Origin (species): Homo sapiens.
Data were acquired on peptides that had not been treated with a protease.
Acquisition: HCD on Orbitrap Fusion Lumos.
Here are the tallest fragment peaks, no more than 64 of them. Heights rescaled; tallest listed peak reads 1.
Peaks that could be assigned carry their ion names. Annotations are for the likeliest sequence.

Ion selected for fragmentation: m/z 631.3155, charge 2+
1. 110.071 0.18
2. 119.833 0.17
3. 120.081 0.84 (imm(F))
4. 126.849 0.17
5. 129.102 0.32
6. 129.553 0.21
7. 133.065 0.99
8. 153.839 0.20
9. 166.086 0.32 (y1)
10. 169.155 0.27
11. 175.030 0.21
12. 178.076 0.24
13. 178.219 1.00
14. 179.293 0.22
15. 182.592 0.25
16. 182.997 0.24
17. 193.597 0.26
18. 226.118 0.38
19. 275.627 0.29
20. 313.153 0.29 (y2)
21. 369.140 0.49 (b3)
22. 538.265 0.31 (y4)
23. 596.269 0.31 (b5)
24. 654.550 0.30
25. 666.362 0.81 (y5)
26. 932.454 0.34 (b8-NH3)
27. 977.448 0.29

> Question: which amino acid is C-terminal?
Phenylalanine, symbol F.

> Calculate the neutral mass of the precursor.
1260.616 Da, the result of (m/z minus 1.00728) times 2.

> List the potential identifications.
(pyro)-QEQNIKPQFF
Estimated confidence: 0.99

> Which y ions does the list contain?
y1, y2, y4 and y5.

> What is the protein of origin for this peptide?
TBC1 domain family member 13 (TBC1D13, Q9NVG8), residues 307 to 316.

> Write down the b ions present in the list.
b3 and b5.

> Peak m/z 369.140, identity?
That's b3 at m/z 369.140, in other words the first 3 residues (QEQ), charge 1+.